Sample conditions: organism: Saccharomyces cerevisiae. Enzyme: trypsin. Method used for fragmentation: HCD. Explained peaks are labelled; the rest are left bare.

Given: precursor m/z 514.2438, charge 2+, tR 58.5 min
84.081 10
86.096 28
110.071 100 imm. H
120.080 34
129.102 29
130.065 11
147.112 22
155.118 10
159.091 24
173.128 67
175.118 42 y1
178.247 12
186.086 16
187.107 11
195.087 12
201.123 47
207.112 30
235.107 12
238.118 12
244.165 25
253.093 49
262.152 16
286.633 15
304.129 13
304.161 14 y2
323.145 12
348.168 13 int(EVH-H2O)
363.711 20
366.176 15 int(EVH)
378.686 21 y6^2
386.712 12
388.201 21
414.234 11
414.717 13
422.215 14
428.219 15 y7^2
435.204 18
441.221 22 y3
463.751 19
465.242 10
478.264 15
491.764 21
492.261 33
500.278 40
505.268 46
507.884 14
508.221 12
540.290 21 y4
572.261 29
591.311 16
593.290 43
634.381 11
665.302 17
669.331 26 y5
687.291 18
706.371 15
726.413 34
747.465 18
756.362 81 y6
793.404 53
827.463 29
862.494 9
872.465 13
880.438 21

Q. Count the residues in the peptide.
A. Residue count: 9.

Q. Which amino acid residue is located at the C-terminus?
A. The residue is arginine (R).

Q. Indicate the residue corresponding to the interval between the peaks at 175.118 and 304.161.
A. With a residue mass of 129.043, glutamate (E) matches the gap of 129.043.

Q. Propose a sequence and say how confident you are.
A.
1. GDVSEVHER (near certain, 99%)